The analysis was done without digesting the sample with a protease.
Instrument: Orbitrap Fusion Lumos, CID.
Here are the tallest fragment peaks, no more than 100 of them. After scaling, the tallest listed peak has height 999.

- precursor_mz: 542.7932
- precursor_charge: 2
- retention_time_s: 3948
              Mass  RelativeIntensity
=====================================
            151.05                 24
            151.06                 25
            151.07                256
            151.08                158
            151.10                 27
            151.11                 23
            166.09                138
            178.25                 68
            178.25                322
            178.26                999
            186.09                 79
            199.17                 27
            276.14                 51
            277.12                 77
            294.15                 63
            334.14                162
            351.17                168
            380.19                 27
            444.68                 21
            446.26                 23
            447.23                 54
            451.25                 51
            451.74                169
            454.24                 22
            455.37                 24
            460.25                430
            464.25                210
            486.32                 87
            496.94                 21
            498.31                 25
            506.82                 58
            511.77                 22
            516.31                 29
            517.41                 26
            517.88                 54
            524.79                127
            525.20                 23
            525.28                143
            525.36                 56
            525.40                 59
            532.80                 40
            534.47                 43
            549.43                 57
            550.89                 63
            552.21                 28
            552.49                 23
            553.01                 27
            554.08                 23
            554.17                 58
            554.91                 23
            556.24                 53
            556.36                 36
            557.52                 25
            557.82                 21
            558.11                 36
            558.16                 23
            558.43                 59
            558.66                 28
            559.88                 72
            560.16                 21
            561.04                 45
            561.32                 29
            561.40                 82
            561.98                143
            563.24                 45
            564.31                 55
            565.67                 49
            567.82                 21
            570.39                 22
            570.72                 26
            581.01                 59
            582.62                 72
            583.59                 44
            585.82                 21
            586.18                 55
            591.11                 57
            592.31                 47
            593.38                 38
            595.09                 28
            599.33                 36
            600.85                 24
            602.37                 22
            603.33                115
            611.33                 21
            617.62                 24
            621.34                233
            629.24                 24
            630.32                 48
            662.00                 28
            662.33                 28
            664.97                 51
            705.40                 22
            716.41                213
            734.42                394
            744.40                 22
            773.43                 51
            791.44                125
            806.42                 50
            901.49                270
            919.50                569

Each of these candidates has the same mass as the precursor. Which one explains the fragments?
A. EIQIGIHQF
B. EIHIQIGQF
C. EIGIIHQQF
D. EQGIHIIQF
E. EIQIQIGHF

EIHIQIGQF, option B.

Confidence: 99%
Labelled peaks:
166.09 y(1)
186.09 int GQ
276.14 y(2)-H2O
277.12 y(2)-NH3
294.15 y(2)
334.14 y(3)-NH3
351.17 y(3)
380.19 b(3)
447.23 y(4)-NH3
451.25 b(8)-H2O++
451.74 b(8)-NH3++
460.25 b(8)++
464.25 y(4)
592.31 y(5)
603.33 b(5)-H2O
621.34 b(5)
705.40 y(6)
716.41 b(6)-H2O
734.42 b(6)
773.43 b(7)-H2O
791.44 b(7)
901.49 b(8)-H2O
919.50 b(8)